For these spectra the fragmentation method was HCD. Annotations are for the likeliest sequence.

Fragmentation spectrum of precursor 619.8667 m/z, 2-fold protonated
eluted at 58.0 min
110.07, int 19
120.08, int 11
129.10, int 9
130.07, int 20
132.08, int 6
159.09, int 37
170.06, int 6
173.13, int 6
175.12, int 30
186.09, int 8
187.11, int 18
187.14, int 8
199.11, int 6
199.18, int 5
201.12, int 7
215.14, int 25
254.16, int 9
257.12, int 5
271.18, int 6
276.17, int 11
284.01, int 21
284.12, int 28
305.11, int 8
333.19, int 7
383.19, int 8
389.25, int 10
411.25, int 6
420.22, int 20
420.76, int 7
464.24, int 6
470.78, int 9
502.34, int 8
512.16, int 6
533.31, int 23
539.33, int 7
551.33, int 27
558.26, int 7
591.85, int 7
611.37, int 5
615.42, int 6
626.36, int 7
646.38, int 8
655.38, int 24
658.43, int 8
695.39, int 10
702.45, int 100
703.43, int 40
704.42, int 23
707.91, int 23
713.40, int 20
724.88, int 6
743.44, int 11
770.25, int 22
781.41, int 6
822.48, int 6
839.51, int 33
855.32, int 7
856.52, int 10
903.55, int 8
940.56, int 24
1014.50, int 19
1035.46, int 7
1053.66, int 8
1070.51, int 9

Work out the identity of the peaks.
y6	702.45
y7	839.51
y1	175.12
y8	940.56
immonium H	110.07
y2	276.17
y3	389.25
y8++	470.78
y4	502.34
b3	186.09
y5	615.42
y7-H2O++	411.25

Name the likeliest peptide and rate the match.
GGALTHSLLLTR
How sure: firm

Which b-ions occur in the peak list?
b3.

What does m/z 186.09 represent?
m/z 186.09 is labelled b3, which refers to the first 3 residues (GGA), charge 1+.

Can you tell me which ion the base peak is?
m/z 702.45 is identified as y6, representing the last 6 residues (SLLLTR), charge 1+.